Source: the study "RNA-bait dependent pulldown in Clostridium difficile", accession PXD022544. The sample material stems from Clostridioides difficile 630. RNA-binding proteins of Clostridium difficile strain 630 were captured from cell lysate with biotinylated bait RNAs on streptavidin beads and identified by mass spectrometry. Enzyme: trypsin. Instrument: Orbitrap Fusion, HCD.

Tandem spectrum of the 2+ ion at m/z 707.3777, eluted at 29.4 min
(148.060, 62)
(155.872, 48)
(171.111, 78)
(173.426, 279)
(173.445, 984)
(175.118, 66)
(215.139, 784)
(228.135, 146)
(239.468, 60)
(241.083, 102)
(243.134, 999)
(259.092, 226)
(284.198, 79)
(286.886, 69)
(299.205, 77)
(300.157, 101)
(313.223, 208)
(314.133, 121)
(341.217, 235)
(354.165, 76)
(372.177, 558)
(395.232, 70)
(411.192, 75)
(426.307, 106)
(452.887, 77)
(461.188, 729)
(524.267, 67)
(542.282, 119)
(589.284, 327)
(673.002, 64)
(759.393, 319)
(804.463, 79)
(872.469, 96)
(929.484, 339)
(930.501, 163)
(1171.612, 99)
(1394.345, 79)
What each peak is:
m/z 148.060: y1 +E
m/z 461.188: y4 +PSE
m/z 589.284: y5 +K
m/z 759.393: y7 +GL
m/z 872.469: y8 +L
m/z 929.484: y9 +G
m/z 1171.612: y11 +EL
m/z 243.134: b2 +LE
m/z 372.177: b3 +E
m/z 542.282: b5 +LG
m/z 259.092: y2-18
m/z 354.165: b3-18
m/z 524.267: b5-18
m/z 215.139: a2
m/z 171.111: internal LG
m/z 228.135: internal GLG
m/z 284.198: internal LGL
m/z 299.205: internal GLK
m/z 300.157: internal ELG
m/z 314.133: internal PSE
m/z 341.217: internal LGLG
Sequence: LEELGLGLKPSEE (99%)
Monoisotopic mass: 1412.7399 Da | Explained intensity: 69% | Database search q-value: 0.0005 | Source protein: DNA-directed RNA polymerase subunit alpha (rpoA, Q18CI5) | Residues: 303-315 | Precursor neutral mass: 1412.741 Da